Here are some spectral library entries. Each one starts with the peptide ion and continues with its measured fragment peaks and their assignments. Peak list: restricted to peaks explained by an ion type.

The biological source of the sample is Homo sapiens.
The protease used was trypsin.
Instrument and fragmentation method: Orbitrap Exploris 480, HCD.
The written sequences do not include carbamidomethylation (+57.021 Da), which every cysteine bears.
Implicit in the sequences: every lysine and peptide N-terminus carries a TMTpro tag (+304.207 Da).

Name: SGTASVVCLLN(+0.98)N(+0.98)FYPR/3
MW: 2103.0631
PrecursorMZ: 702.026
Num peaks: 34
120.080 25 imm(F)
136.075 14 imm(Y)
175.119 22 y1
246.127 22 int CL-28
255.144 20 y2-17
260.106 9 int VC
272.171 34 y2
274.121 11 int CL
305.214 13 cleaved tag
387.205 4 int CLL
392.245 5 b1
418.208 5 y3-17
435.235 12 y3
449.267 6 b2
532.304 6 b3-18
550.315 18 b3
582.302 100 y4
621.352 32 b4
680.307 4 y5-17
680.391 5 a5
690.373 72 b5-18
697.329 70 y5
708.383 88 b5
779.455 11 a6
789.440 21 b6-18
795.330 6 y6-17
807.451 66 b6
812.356 51 y6
906.519 36 b7
925.440 40 y7
1038.523 13 y8
1066.550 9 b8
1198.550 14 y9
1297.621 5 y10
Probability: 99%

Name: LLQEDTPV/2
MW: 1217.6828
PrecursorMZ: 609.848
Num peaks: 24
181.096 1 int TP-18
199.071 1 int DT-18
199.107 3 int TP
215.139 100 y2
217.082 4 int DT
227.066 1 int ED-18
242.150 2 int LQ
245.077 1 int ED
258.108 1 int QE
305.213 5 cleaved tag
316.186 2 y3
390.303 6 a1
418.297 30 b1
503.386 2 a2
531.382 26 b2
631.446 2 a3
659.440 17 b3
760.488 2 a4
771.454 1 b4-17
788.482 8 b4
903.509 32 b5
976.561 3 a6
986.546 3 b6-18
1004.555 5 b6
Probability: 99%